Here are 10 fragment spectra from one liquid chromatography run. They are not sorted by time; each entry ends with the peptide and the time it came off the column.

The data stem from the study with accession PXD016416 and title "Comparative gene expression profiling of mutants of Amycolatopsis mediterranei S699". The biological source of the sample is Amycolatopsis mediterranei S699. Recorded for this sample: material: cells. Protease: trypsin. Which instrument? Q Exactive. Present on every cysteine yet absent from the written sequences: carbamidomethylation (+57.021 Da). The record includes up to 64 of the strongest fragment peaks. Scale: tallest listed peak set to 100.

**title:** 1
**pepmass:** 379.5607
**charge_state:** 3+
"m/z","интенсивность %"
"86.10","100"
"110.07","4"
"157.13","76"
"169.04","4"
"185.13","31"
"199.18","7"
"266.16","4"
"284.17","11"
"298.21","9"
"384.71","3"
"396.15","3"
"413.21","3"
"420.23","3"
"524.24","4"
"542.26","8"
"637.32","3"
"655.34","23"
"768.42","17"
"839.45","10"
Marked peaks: y2 at 284.17, y3 at 413.21, y4 at 542.26, y5 at 655.34, y6 at 768.42, y6^2 at 384.71, y7 at 839.45, y7^2 at 420.23, b2 at 185.13, b3 at 298.21, y2-18 at 266.16, y4-18 at 524.24, y5-18 at 637.32, a2 at 157.13, EEH internal at 396.15, imm. L/I at 86.10, imm. H at 110.07
First choice: AILALLEEHK
Chance of being right: 99%
Eluted at 43.1 min

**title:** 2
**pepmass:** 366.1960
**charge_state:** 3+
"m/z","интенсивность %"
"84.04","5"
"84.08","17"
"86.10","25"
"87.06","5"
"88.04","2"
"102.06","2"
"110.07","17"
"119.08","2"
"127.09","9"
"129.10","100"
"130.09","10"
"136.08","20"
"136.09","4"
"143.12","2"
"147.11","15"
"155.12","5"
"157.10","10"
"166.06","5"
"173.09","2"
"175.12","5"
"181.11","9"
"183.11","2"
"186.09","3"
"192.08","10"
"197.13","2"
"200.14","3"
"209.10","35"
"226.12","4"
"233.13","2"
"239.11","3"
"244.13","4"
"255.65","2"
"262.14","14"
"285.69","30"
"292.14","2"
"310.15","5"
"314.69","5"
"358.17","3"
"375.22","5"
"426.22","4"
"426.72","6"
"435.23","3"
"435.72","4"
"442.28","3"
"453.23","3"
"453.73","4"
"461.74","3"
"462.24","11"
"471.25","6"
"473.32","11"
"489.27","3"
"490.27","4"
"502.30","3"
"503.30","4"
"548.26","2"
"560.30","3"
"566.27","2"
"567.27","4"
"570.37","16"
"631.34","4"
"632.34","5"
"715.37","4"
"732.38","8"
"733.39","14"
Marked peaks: y1 at 147.11, y2 at 262.14, y3 at 375.22, y4 at 489.27, y5 at 560.30, y6 at 631.34, y7 at 732.38, y8^2 at 435.23, b2 at 157.10, y1-17 at 130.09, y2-18 at 244.13, y7-17 at 715.37, y8-18^2 at 426.22, y9-18^2 at 461.74, a2 at 129.10, a3 at 200.14, TA internal at 173.09, AH-28 internal at 181.11, AN internal at 186.09, AH internal at 209.10, HT internal at 239.11, AHT-18 internal at 292.14, AHT internal at 310.15, imm. K-17 at 84.08, imm. L/I at 86.10, imm. N at 87.06, imm. D at 88.04, imm. H at 110.07
First choice: GVAHTAANIDK
Chance of being right: 99%
Eluted at 23.6 min

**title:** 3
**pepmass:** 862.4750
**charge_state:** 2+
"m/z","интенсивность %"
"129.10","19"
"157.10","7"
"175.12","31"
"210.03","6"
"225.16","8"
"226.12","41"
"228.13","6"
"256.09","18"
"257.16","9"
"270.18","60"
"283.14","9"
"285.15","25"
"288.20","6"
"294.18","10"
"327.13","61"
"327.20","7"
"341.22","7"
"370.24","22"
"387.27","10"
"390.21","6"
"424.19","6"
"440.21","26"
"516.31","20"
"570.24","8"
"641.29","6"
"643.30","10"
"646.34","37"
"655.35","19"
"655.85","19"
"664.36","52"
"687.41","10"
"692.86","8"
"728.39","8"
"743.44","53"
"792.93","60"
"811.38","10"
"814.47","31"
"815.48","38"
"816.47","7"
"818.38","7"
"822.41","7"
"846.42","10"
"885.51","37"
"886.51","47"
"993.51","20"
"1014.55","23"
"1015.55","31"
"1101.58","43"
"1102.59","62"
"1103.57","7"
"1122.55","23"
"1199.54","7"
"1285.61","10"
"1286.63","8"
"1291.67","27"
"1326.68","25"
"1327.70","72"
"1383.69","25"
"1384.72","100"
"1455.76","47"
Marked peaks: y1 at 175.12, y2 at 288.20, y3 at 387.27, y4 at 516.31, y7 at 743.44, y8 at 814.47, y9 at 885.51, y10 at 1014.55, y11 at 1101.58, y13 at 1326.68, b2 at 157.10, b3 at 270.18, b4 at 341.22, y3-17 at 370.24, y13-17^2 at 655.35, a2 at 129.10, AGP internal at 226.12, GAV internal at 228.13, GPQ internal at 283.14, y13-17^2 M+1 at 655.85
First choice: GVIAGPQSEAAGAVEVLR
Chance of being right: 99%
Eluted at 51.6 min

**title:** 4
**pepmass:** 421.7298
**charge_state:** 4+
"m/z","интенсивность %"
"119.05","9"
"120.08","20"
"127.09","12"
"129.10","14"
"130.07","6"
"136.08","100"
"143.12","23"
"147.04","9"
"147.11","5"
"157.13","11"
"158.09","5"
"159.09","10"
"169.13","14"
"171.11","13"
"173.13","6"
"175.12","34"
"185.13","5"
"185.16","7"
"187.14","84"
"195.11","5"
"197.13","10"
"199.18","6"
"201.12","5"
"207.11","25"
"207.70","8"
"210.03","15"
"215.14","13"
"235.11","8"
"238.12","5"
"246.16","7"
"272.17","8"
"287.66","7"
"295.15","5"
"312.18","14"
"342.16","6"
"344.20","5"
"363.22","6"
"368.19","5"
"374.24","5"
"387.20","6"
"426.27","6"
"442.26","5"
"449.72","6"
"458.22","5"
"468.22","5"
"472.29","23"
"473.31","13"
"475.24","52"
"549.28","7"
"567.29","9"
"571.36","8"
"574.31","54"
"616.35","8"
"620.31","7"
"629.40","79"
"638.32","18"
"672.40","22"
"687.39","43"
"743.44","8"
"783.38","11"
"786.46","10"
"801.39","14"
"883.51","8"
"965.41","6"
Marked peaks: y1 at 175.12, y2 at 312.18, y3 at 475.24, y3^2 at 238.12, y4 at 574.31, y4^2 at 287.66, y5 at 687.39, y5^2 at 344.20, y6 at 786.46, y7 at 883.51, y7^2 at 442.26, b2 at 235.11, b8 at 801.39, b9^2 at 449.72, y1-17 at 158.09, y2-17 at 295.15, y3-17 at 458.22, b8-18 at 783.38, a2 at 207.11, VP-28 internal at 169.13, VP internal at 197.13, imm. Y at 136.08
First choice: YAVGHSSVPVIVYHR
Chance of being right: 99%
Probable co-eluting peptide: VATVSLPR, charge 2, m/z 421.76; its peaks: b2 at 171.11, y4 at 472.29, y5 at 571.36, y6 at 672.40, y7 at 743.44
Eluted at 35.8 min

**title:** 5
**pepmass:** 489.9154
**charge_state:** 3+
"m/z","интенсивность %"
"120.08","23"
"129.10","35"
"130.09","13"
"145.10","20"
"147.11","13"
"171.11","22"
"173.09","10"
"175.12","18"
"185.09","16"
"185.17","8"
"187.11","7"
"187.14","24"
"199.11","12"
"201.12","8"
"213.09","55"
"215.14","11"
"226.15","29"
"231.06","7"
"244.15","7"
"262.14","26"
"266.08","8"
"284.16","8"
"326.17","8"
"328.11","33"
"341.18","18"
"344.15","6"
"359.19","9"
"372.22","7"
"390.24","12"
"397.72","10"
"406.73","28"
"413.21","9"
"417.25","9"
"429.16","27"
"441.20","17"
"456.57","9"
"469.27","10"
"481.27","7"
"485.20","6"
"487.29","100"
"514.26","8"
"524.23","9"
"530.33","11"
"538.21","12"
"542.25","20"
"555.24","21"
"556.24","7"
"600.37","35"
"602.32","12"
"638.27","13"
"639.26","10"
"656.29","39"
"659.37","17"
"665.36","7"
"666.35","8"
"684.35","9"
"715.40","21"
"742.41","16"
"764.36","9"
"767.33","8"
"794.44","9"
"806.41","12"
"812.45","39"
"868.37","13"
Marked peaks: y1 at 147.11, y2 at 262.14, y3 at 390.24, y4 at 487.29, y4^2 at 244.15, y5 at 600.37, y6 at 715.40, y7 at 812.45, y7^2 at 406.73, b2 at 199.11, b4 at 429.16, b5 at 542.25, b6 at 656.29, b8 at 868.37, y1-18 at 129.10, y1-17 at 130.09, y3-17^2 at 187.11, y4-18 at 469.27, y7-18 at 794.44, y7-18^2 at 397.72, b5-18 at 524.23, b6-18 at 638.27, b6-17 at 639.26, a2 at 171.11, PD-28 internal at 185.09, PD internal at 213.09, PK internal at 226.15, DD internal at 231.06, PDL internal at 326.17, PDD internal at 328.11, PKD internal at 341.18, DDL internal at 344.15, PDDL internal at 441.20, PDDLN internal at 555.24
First choice: TPDDLNPDLPKDK
Chance of being right: 98%
Eluted at 31.0 min

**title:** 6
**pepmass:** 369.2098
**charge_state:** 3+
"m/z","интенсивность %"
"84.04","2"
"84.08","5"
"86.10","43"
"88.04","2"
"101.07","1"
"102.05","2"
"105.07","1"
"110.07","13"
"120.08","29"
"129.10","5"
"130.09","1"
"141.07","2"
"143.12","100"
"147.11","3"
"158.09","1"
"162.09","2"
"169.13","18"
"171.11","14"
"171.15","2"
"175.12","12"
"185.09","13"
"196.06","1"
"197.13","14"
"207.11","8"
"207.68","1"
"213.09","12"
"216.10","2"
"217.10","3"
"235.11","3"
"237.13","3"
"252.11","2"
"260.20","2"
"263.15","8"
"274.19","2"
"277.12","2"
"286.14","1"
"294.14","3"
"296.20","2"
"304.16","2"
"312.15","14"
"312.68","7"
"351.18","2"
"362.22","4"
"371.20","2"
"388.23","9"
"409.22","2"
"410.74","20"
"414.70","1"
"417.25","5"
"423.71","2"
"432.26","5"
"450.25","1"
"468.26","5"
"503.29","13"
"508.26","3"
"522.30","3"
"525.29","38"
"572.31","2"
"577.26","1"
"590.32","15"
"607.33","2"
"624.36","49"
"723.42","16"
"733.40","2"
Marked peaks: y1 at 175.12, y2 at 274.19, y3 at 388.23, y4 at 525.29, y4^2 at 263.15, y5 at 624.36, y5^2 at 312.68, y6 at 723.42, y6^2 at 362.22, y7^2 at 410.74, y8^2 at 468.26, b2 at 171.11, b3 at 286.14, y1-17 at 158.09, y3-17 at 371.20, y4-17 at 508.26, y5-17 at 607.33, a2 at 143.12, PV-28 internal at 169.13, DP-28 internal at 185.09, PV internal at 197.13, DP internal at 213.09, VH internal at 237.13, HN internal at 252.11, PVV internal at 296.20, DPV internal at 312.15, VHN internal at 351.18, VVHN internal at 450.25, imm. L/I at 86.10, imm. D at 88.04, imm. H at 110.07
First choice: GIDPVVHNVR
Chance of being right: 99%
Eluted at 29.0 min

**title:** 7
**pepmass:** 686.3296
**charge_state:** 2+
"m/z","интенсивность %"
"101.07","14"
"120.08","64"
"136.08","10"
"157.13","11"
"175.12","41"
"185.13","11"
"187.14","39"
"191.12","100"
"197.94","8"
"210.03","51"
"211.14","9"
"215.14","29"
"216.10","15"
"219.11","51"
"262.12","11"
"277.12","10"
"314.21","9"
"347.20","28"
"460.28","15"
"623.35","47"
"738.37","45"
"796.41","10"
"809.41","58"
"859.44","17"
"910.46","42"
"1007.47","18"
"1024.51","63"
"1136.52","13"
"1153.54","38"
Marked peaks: y1 at 175.12, y3 at 347.20, y4 at 460.28, y5 at 623.35, y6 at 738.37, y7 at 809.41, y8 at 910.46, y9 at 1024.51, y10 at 1153.54, b2 at 219.11, y9-17 at 1007.47, y10-17 at 1136.52, a2 at 191.12, LT-28 internal at 187.14, LT internal at 215.14, NT internal at 216.10, FE internal at 277.12, imm. F at 120.08, imm. Y at 136.08
First choice: AFENTADYLTAR
Chance of being right: 99%
Eluted at 46.6 min

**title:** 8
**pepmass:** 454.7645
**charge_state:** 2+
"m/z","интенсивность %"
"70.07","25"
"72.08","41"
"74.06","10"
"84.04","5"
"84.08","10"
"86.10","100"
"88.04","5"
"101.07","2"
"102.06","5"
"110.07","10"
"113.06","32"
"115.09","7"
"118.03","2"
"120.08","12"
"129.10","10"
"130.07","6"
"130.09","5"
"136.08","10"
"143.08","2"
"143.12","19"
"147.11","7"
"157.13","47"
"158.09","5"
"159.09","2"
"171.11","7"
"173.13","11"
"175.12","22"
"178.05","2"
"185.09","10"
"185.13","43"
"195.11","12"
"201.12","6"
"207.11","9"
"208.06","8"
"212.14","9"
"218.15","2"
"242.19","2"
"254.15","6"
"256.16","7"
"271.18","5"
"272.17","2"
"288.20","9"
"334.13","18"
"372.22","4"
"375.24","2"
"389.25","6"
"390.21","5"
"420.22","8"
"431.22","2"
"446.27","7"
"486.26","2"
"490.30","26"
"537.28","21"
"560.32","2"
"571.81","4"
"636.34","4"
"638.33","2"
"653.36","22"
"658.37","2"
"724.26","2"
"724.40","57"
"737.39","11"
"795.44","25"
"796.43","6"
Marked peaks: y1 at 175.12, y2 at 288.20, y3 at 389.25, y4 at 490.30, y5 at 653.36, y6 at 724.40, y7 at 795.44, b2 at 185.13, b3 at 256.16, y1-17 at 158.09, y2-17 at 271.18, y3-17 at 372.22, y5-17 at 636.34, a2 at 157.13, AA-28 internal at 115.09, AA internal at 143.08, imm. T at 74.06, imm. L/I at 86.10, imm. Y at 136.08
First choice: LAAYTTLR
Chance of being right: 99%
Eluted at 32.8 min

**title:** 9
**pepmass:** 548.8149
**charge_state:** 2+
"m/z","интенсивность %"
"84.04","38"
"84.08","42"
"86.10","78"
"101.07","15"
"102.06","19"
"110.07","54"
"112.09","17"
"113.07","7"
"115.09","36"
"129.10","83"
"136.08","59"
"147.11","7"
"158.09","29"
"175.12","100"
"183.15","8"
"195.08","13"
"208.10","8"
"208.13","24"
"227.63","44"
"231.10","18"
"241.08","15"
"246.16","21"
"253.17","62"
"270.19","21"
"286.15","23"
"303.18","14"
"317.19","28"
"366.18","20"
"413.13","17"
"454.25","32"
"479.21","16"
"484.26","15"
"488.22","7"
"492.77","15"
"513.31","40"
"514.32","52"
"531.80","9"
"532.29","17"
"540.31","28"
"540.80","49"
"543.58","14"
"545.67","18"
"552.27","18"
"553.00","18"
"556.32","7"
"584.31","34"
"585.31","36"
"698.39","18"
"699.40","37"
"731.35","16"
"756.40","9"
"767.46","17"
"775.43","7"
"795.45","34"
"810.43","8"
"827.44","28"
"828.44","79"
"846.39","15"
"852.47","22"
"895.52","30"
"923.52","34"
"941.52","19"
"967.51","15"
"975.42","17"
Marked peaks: y1 at 175.12, y2 at 246.16, y3 at 303.18, y5 at 513.31, y7 at 698.39, y8 at 827.44, b2 at 270.19, b5 at 584.31, y1-17 at 158.09, y3-17 at 286.15, b2-17 at 253.17, a5 at 556.32, imm. E-18 at 84.04, imm. L/I at 86.10, imm. Q at 101.07, imm. E at 102.06, imm. R-17 at 112.09
First choice: LREGQPIGAR
Chance of being right: 99%
Eluted at 24.6 min

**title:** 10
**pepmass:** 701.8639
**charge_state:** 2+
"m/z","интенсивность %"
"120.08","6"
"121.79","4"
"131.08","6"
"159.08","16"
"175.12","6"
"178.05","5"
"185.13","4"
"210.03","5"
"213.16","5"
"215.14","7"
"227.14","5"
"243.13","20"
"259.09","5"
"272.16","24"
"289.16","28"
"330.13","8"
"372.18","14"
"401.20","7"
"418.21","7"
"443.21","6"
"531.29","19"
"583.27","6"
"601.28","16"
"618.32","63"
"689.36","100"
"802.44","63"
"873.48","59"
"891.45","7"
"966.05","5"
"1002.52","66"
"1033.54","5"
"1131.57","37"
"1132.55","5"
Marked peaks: y1 at 175.12, y3 at 289.16, y4 at 418.21, y5 at 531.29, y6 at 618.32, y7 at 689.36, y8 at 802.44, y9 at 873.48, y10 at 1002.52, y11 at 1131.57, b2 at 159.08, b3 at 272.16, b4 at 401.20, b6 at 601.28, b6-18 at 583.27, a2 at 131.08, AL internal at 185.13, LE-28 internal at 215.14, LE internal at 243.13, EE internal at 259.09, EEA internal at 330.13, LEE internal at 372.18, ALEE internal at 443.21
First choice: SALEEALASLEGGR
Chance of being right: 99%
Eluted at 53.4 min